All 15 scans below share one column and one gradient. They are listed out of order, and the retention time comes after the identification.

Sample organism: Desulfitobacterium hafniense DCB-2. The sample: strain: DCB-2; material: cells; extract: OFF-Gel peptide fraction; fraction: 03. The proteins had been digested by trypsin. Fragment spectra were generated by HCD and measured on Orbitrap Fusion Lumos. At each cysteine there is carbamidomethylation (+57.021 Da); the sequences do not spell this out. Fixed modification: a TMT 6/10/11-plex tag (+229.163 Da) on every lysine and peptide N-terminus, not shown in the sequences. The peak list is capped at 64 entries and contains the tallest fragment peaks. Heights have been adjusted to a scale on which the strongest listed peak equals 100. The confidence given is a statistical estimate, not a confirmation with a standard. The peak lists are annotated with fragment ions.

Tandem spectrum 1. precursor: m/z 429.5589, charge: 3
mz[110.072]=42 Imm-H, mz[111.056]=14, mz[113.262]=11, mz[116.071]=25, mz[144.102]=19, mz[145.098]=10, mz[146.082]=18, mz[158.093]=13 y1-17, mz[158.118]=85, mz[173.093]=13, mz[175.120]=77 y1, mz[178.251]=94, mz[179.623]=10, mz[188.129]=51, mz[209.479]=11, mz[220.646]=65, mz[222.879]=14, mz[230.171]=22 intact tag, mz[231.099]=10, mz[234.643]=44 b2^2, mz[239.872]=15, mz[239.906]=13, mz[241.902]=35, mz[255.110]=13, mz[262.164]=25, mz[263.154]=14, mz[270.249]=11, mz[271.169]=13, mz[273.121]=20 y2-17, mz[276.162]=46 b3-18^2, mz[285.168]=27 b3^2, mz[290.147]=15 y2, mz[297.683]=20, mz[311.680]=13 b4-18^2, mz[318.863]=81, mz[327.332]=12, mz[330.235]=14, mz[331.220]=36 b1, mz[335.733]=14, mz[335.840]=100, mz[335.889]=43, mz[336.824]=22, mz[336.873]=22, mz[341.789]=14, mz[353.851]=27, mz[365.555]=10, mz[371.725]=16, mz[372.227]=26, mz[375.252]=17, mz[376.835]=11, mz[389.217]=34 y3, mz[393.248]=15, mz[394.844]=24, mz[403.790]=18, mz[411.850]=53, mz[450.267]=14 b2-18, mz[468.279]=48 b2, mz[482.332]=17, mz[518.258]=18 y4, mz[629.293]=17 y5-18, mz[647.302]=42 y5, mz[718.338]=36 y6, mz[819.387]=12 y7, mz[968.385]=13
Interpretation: THTAEEVDR - almost certain, 99%
Retention time: 38.8 min

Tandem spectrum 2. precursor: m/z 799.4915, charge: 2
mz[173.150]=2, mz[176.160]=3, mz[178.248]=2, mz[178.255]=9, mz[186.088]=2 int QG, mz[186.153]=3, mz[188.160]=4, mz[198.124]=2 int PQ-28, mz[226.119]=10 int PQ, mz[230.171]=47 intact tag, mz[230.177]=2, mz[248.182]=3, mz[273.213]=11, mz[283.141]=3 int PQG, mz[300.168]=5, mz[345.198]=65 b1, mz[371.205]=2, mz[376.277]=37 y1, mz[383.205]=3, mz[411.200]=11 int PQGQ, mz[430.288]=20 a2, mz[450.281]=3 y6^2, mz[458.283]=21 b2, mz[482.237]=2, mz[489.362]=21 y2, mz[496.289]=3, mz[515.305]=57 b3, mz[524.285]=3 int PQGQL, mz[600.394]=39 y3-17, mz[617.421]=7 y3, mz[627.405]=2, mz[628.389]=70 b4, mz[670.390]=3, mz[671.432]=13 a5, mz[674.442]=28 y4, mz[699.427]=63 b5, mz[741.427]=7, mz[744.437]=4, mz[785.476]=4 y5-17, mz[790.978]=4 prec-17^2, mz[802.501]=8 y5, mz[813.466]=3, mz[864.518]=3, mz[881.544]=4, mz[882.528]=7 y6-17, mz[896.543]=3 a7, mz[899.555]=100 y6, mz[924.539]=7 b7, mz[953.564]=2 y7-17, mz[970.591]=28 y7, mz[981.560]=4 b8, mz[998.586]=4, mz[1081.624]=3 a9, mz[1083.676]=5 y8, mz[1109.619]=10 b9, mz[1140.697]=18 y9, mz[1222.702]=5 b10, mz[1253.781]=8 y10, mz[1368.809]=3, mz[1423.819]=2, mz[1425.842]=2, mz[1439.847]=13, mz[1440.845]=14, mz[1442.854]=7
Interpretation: DIGLAPQGQLK - almost certain, 99%
Retention time: 84.3 min

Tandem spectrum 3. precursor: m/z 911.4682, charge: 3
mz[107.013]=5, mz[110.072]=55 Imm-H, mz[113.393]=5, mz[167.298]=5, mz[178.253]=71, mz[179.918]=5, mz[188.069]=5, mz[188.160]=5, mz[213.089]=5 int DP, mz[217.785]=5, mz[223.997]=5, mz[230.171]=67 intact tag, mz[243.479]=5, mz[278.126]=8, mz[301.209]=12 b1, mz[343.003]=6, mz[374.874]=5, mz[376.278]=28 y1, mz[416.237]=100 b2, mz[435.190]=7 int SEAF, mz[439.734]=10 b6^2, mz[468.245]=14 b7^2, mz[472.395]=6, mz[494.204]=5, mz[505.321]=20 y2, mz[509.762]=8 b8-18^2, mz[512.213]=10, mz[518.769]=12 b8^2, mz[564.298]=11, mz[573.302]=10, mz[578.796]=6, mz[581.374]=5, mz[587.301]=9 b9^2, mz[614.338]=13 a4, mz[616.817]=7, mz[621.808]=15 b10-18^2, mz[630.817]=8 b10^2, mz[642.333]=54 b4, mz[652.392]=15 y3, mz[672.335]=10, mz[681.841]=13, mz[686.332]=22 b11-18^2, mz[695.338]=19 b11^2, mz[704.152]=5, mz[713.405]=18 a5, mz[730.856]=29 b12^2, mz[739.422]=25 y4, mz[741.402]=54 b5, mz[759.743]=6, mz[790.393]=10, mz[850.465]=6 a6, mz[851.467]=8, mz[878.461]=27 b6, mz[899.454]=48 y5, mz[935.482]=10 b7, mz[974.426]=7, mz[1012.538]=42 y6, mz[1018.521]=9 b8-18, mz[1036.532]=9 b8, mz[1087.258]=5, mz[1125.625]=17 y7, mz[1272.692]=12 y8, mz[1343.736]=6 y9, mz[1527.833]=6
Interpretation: ADPEVHGTHSEAFIICSFEK - almost certain, 99%
Retention time: 88.0 min

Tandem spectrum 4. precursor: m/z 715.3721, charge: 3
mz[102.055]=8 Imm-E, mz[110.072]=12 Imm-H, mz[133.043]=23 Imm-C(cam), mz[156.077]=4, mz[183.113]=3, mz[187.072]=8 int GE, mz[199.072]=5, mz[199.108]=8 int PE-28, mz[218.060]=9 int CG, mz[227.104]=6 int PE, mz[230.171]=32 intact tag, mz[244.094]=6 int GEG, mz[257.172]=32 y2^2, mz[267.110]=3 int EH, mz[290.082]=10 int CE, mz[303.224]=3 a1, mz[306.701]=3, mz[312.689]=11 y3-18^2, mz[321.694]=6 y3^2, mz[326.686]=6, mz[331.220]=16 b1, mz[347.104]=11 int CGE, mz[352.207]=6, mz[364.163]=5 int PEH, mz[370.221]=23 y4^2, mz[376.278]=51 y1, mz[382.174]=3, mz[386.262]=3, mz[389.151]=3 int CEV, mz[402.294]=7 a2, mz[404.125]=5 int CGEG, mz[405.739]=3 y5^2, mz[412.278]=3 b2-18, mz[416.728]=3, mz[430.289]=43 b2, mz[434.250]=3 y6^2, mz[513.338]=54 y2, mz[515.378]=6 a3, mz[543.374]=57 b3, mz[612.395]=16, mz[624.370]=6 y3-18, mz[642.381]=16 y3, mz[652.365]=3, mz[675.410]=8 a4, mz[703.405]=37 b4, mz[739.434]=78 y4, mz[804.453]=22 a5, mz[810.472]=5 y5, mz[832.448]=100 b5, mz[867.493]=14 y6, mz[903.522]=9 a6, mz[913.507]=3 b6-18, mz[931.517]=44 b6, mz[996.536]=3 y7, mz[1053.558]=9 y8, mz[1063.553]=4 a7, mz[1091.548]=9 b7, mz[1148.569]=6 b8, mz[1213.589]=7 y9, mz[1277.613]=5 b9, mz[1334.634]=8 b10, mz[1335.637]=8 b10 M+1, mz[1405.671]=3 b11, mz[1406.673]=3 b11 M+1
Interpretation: TVICEVCGEGAPEHK - almost certain, 99%
Retention time: 71.0 min

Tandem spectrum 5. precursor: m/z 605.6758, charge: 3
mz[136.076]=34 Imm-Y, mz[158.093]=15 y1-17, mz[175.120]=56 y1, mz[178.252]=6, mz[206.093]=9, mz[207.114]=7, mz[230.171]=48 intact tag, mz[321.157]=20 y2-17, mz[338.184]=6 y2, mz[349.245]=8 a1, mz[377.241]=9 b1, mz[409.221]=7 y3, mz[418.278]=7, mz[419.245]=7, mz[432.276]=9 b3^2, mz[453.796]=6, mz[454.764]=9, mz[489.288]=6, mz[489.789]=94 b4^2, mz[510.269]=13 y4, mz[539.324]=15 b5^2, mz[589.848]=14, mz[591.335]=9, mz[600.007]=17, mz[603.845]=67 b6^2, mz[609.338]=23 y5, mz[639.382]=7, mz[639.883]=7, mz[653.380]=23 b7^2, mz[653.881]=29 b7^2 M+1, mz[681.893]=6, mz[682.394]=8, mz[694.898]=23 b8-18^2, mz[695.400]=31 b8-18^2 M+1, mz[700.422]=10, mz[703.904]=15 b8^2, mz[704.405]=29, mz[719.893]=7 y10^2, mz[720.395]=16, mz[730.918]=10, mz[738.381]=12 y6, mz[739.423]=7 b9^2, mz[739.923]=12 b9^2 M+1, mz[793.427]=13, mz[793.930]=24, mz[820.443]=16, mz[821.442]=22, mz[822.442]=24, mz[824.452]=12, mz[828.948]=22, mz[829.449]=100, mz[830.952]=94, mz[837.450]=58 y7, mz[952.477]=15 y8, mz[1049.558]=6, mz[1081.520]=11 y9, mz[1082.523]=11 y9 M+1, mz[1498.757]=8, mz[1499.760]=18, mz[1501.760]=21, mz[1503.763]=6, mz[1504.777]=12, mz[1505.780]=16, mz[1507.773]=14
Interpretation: FKEDVEVTAYR - almost certain, 99%
Retention time: 78.0 min

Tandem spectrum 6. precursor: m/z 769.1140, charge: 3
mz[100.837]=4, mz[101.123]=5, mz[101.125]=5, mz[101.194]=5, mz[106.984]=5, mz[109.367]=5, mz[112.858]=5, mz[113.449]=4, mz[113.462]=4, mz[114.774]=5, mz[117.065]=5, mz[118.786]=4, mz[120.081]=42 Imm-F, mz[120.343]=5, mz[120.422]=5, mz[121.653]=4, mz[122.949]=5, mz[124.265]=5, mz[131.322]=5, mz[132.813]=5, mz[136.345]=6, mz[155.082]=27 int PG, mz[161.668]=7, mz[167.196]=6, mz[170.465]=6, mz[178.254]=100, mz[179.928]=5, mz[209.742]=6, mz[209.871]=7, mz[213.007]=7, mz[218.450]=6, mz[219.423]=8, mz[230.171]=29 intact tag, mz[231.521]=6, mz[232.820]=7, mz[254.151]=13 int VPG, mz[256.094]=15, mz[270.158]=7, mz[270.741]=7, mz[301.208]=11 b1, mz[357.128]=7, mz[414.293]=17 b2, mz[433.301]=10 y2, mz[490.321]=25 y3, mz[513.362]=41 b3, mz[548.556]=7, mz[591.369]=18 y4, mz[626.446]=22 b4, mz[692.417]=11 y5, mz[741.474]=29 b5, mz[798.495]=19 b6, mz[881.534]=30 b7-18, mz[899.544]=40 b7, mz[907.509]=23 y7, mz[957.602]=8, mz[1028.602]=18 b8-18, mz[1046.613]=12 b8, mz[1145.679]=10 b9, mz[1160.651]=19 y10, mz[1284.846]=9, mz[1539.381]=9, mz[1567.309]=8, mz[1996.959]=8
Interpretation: ALVIDGTFVPGVTNTTGGK - almost certain, 99%
Retention time: 105.7 min

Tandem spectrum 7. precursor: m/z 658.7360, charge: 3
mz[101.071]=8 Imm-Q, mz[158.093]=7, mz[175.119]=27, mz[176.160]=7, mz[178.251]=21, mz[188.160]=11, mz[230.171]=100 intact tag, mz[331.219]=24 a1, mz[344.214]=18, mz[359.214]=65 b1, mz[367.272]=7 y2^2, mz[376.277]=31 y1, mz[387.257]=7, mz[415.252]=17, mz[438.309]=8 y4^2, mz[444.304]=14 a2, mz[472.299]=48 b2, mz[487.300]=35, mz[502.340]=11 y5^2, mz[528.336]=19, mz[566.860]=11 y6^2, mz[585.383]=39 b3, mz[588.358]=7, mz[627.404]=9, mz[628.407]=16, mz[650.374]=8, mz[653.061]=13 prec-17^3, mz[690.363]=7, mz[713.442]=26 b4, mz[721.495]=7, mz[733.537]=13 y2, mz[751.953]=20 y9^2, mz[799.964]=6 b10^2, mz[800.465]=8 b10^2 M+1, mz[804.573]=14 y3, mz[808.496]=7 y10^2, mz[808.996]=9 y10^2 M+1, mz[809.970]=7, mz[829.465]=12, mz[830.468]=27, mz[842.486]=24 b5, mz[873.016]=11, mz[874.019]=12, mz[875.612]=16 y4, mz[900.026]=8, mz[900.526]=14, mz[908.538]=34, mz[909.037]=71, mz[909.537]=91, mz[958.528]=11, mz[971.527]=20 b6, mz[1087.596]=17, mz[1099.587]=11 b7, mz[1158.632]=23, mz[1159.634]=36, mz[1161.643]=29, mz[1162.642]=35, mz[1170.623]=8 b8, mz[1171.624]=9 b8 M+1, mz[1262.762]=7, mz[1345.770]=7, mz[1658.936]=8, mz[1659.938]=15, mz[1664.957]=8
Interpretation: EILQEEQAAKK - almost certain, 99%
Retention time: 72.0 min

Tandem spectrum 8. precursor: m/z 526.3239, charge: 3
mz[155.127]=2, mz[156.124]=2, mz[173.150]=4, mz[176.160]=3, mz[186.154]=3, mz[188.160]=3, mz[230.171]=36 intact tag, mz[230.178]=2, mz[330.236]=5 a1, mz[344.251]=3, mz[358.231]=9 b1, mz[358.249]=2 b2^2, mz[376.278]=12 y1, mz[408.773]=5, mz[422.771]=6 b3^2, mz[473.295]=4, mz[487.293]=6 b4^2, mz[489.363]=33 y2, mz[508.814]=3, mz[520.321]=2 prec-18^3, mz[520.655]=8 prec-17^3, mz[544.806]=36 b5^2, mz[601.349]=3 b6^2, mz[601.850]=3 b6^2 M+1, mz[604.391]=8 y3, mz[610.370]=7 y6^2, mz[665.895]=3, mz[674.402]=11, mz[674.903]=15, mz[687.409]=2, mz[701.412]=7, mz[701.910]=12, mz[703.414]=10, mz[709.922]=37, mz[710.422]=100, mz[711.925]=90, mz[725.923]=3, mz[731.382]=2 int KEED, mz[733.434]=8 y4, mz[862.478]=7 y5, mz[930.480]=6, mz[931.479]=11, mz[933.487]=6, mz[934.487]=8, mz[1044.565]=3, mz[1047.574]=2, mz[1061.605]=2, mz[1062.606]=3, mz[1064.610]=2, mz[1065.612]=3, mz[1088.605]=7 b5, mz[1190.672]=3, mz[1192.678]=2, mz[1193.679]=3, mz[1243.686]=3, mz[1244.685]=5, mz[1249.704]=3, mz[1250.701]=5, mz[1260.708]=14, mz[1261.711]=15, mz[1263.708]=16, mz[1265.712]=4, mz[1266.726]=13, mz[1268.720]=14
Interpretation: QKEEDLK - almost certain, 99%
Retention time: 58.3 min

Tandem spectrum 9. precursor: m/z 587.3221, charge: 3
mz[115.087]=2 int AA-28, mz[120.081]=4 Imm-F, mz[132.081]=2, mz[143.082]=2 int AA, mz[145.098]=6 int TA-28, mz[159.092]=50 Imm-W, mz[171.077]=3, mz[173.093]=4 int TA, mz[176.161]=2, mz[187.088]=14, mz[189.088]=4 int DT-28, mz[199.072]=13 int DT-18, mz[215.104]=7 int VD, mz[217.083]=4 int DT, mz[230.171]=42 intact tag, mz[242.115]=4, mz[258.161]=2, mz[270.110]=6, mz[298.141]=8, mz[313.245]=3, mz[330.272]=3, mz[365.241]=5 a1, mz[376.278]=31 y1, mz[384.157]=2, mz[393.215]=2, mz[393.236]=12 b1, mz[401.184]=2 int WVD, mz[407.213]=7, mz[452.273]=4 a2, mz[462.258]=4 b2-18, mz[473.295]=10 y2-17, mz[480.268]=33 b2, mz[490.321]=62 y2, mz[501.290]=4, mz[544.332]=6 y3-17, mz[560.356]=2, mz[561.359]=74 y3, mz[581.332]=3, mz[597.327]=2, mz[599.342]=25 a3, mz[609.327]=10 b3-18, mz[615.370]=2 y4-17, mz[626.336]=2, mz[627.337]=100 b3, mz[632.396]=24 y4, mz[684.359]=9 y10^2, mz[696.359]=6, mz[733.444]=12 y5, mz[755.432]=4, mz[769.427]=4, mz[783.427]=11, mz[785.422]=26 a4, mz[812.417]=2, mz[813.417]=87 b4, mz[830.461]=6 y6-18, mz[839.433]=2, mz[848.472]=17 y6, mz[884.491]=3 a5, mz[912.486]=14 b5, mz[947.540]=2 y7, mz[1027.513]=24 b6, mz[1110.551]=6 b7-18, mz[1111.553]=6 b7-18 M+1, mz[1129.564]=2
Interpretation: YSFWVDTAANK - almost certain, 99%
Retention time: 98.0 min

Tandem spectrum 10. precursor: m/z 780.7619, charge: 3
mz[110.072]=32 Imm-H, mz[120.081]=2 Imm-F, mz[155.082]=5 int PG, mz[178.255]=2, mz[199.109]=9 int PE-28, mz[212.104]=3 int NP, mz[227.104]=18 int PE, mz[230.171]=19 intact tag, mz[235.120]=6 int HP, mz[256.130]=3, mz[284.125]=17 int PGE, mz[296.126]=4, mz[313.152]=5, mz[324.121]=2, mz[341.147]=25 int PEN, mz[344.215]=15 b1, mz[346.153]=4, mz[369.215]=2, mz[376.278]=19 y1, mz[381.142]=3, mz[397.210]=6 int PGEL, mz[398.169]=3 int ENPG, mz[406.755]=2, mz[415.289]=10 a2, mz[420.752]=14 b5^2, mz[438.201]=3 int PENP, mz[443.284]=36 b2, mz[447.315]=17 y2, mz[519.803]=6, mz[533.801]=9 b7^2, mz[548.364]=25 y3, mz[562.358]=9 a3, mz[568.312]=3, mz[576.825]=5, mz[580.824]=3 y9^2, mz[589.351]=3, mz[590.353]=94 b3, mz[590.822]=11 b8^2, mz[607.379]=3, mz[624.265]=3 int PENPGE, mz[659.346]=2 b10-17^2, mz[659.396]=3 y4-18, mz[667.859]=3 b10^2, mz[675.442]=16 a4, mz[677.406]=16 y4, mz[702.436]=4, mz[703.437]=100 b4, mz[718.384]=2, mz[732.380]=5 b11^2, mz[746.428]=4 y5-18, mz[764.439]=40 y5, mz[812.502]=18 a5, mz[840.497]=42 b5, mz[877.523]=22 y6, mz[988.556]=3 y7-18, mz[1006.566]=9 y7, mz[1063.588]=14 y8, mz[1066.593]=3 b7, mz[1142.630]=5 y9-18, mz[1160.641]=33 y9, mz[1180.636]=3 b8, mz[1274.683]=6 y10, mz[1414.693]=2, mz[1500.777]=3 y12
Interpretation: NVFIHPENPGELSETAK - almost certain, 99%
Retention time: 83.3 min

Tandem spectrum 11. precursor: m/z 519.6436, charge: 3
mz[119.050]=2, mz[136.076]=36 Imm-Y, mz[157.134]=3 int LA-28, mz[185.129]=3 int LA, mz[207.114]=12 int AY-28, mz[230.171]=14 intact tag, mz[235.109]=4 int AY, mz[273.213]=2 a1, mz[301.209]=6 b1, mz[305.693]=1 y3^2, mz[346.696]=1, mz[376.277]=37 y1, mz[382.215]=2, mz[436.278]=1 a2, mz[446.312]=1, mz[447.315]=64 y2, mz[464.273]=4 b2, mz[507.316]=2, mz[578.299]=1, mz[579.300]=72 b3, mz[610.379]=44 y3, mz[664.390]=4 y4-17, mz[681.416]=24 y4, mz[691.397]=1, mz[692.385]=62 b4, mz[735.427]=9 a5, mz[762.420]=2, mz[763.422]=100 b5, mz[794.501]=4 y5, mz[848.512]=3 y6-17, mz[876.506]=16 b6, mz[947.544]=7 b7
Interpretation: AYDLALAYAK - almost certain, 99%
Retention time: 97.1 min

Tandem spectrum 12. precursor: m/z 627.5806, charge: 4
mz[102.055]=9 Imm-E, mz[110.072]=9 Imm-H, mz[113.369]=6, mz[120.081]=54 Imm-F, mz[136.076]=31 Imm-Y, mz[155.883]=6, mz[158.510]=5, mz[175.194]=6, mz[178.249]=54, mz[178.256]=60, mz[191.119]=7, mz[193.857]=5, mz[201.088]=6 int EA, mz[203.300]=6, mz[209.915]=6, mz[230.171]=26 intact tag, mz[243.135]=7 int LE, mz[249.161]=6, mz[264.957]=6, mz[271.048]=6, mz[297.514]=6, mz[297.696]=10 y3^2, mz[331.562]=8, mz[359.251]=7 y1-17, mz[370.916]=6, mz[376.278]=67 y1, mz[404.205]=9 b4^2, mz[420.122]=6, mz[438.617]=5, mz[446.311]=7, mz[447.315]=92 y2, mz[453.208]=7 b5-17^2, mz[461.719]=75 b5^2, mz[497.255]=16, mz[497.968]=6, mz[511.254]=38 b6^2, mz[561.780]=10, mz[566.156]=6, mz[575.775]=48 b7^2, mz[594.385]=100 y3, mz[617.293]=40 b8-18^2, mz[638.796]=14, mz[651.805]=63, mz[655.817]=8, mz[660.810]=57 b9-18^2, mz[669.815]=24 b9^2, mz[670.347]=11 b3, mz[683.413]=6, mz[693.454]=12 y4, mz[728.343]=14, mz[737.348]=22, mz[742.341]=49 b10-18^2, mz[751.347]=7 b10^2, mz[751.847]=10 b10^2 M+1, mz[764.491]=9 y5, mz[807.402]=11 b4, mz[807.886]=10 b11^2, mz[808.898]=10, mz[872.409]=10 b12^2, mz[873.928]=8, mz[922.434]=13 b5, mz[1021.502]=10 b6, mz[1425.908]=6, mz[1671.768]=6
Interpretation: YNYHDVETSYLEAVFAK - almost certain, 99%
Retention time: 107.8 min

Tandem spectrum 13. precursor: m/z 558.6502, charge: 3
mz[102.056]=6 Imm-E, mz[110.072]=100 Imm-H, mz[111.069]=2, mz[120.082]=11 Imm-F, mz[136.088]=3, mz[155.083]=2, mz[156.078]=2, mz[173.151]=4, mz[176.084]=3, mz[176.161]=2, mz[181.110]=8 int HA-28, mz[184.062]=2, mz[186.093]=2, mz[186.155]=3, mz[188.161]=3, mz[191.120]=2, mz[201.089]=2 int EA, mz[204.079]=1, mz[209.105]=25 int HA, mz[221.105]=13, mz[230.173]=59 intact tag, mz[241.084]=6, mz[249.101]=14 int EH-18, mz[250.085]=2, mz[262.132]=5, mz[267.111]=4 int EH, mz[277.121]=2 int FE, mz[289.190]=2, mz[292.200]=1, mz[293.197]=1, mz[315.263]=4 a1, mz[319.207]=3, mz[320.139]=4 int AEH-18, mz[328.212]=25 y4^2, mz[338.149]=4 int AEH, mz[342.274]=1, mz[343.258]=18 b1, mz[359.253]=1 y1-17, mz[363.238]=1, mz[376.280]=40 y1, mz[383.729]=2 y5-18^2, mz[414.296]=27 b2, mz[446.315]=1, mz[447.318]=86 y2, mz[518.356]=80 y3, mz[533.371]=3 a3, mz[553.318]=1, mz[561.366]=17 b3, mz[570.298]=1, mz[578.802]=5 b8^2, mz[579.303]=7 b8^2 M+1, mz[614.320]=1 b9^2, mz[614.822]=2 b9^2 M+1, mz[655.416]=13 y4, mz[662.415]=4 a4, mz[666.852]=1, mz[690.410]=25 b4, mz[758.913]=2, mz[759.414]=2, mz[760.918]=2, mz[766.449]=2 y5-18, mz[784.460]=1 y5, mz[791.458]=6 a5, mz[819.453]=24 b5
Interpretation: IAFEEAEHAAK - almost certain, 99%
Retention time: 76.2 min

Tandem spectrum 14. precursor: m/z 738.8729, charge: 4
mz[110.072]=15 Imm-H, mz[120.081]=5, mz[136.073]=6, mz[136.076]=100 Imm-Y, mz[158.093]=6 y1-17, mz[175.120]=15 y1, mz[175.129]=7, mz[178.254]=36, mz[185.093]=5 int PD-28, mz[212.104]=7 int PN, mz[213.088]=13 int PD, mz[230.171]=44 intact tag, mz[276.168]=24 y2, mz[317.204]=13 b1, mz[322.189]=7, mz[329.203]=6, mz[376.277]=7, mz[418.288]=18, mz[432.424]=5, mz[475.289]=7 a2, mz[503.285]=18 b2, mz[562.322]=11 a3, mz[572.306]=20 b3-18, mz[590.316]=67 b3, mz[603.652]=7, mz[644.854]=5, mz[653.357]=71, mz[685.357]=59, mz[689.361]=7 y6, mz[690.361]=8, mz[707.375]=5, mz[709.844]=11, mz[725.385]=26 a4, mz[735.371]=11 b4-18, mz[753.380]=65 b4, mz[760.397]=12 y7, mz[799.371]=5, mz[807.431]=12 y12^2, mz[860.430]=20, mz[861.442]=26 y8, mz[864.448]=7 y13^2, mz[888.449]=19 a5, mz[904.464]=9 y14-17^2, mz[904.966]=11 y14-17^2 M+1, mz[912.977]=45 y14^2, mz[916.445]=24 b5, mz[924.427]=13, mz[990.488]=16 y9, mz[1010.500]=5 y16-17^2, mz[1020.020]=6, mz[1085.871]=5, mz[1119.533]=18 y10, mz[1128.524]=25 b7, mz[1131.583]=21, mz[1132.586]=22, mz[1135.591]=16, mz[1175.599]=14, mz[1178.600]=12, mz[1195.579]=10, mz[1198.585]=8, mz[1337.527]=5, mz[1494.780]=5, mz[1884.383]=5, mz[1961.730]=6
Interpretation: SWSYYPDPNHKEETAGLNETR - almost certain, 99%
Retention time: 76.2 min

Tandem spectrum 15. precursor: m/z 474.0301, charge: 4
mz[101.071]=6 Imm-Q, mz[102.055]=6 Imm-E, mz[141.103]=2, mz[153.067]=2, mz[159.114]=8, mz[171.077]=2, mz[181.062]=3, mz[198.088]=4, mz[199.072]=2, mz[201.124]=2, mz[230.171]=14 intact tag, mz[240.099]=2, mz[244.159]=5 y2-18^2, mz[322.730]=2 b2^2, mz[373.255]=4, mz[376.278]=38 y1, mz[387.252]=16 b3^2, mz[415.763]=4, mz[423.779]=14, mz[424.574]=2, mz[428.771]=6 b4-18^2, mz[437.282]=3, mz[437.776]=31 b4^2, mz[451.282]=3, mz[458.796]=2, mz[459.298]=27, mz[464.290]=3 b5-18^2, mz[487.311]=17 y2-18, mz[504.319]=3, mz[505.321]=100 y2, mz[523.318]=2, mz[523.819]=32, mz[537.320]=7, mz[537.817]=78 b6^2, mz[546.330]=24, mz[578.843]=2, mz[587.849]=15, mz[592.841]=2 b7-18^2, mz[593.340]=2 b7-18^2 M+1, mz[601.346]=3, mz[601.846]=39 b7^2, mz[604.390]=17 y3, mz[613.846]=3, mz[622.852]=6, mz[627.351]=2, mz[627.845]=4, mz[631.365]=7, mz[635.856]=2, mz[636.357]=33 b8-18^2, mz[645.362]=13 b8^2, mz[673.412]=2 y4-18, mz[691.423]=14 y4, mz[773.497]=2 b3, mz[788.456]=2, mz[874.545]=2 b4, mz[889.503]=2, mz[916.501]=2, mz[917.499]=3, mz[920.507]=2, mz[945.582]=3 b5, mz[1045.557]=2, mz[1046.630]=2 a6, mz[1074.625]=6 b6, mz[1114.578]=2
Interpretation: KGETAEQSVEK - almost certain, 99%
Retention time: 56.6 min